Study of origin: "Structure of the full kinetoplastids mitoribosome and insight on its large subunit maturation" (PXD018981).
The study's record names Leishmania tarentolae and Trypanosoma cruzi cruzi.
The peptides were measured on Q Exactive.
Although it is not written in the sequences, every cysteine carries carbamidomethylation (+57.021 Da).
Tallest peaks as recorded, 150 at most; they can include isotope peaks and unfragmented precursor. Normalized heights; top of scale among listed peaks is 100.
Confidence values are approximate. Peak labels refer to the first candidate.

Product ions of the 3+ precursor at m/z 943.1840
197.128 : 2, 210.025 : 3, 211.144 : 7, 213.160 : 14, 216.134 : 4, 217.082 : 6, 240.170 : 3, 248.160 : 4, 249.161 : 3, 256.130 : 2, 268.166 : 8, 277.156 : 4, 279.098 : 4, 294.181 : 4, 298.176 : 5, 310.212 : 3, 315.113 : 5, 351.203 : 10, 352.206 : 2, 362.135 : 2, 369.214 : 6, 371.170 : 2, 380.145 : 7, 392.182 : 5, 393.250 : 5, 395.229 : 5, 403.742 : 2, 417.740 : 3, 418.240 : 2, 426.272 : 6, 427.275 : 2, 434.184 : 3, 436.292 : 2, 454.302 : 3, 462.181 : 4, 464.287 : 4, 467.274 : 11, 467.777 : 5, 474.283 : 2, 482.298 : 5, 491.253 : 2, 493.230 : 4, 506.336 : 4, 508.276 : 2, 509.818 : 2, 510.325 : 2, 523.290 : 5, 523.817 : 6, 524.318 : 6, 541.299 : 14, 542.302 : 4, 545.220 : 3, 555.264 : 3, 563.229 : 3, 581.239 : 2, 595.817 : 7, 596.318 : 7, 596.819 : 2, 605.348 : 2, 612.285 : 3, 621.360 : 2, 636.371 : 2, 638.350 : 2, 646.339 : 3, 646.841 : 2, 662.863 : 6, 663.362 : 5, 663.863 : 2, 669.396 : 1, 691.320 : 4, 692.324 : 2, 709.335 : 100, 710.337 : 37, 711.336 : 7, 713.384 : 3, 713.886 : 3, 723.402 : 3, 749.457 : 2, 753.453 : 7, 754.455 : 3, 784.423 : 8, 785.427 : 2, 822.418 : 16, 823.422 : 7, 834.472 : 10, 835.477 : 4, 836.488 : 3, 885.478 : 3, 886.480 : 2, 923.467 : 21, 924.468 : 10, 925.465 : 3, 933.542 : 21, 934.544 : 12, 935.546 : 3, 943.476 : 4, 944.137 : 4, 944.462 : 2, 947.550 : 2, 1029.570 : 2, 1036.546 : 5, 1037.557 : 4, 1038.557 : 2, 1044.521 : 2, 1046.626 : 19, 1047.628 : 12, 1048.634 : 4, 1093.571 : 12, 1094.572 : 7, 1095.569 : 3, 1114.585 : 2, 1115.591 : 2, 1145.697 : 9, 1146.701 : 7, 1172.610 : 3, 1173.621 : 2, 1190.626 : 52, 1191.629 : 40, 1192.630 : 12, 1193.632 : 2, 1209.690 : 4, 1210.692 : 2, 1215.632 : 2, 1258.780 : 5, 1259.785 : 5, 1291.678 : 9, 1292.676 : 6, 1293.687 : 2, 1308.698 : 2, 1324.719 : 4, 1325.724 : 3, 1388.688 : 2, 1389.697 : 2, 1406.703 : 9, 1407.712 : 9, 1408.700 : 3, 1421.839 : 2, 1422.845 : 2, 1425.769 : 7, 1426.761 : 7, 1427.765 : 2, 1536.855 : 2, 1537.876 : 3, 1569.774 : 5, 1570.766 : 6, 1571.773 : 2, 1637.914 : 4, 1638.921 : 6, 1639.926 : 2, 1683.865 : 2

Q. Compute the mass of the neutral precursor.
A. 2826.530 Da, the result of (m/z minus 1.00728) times 3.

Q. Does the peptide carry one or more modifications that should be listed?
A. None.

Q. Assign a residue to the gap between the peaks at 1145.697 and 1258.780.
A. A residue mass of 113.084, that of leucine or isoleucine (L/I), matches the observed gap of 113.083.

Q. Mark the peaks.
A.
- y2, 248.16
- y3, 395.23
- y4, 555.26
- y5, 612.29
- y6, 709.34
- y7, 822.42
- y8, 923.47
- y9, 1036.55
- y10, 1093.57
- y11, 1190.63
- y11(2+), 595.82
- y12, 1291.68
- y12(2+), 646.34
- y13, 1406.70
- y14, 1569.77
- b2, 213.16
- b3, 310.21
- b7, 753.45
- b9, 947.55
- b9(2+), 474.28
- b10, 1046.63
- b10(2+), 523.82
- b11, 1145.70
- b12, 1258.78
- b13, 1421.84
- b14, 1536.86
- b15, 1637.91
- y6-H2O, 691.32
- y11-H2O, 1172.61
- y13-H2O, 1388.69
- internal VP, 197.13
- internal PL, 211.14
- internal SK, 216.13
- internal DT, 217.08
- internal LY-CO, 249.16
- internal TPG, 256.13
- internal PGL, 268.17
- internal LY, 277.16
- internal YD, 279.10
- internal PPV, 294.18
- internal PLS, 298.18
- internal PGC, 315.11
- internal YDT-H2O, 362.14
- internal TPGL, 369.21
- internal YDT, 380.15
- internal LYD, 392.18
- internal PPVV, 393.25
- internal PLSK, 426.27
- internal PGCF, 462.18
- internal PGLTL, 482.30
- internal VLYD, 491.25
- internal LYDT, 493.23
- internal PPVVL, 506.34
- internal PLSKD, 541.30
- internal PGCFT, 563.23
- internal PLSKDP, 638.35
- internal PPVVLY, 669.40
- internal PLSK M+1, 427.28
- b10(2+) M+1, 524.32
- internal PLSKD M+1, 542.30
- y11(2+) M+1, 596.32
- y11(2+) M+2, 596.82
- y12(2+) M+1, 646.84
- y6-H2O M+1, 692.32
- y6 M+1, 710.34
- y6 M+2, 711.34
- b7 M+1, 754.46
- y7 M+1, 823.42
- y8 M+1, 924.47
- y8 M+2, 925.47
- y9 M+1, 1037.56
- y9 M+2, 1038.56
- b10 M+1, 1047.63
- b10 M+2, 1048.63
- y10 M+1, 1094.57
- y10 M+2, 1095.57
- b11 M+1, 1146.70
- y11-H2O M+1, 1173.62
- y11 M+1, 1191.63
- y11 M+2, 1192.63
- y11 M+3, 1193.63
- b12 M+1, 1259.79
- y12 M+1, 1292.68
- y12 M+2, 1293.69
- y13-H2O M+1, 1389.70
- y13 M+1, 1407.71
- y13 M+2, 1408.70
- b13 M+1, 1422.85
- b14 M+1, 1537.88
- y14 M+1, 1570.77
- y14 M+2, 1571.77
- b15 M+1, 1638.92
- b15 M+2, 1639.93

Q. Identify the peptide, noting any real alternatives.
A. LVPLSKDPPVVLYDTPGLTLPGCFTK
P(correct): 0.99
Also possible: none close

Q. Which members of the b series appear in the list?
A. b2, b3, b7, b9, b10, b11, b12, b13, b14 and b15.

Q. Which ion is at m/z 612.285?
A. mz=612.285; ion=y5; description=the last 5 residues (GCFTK), charge 1+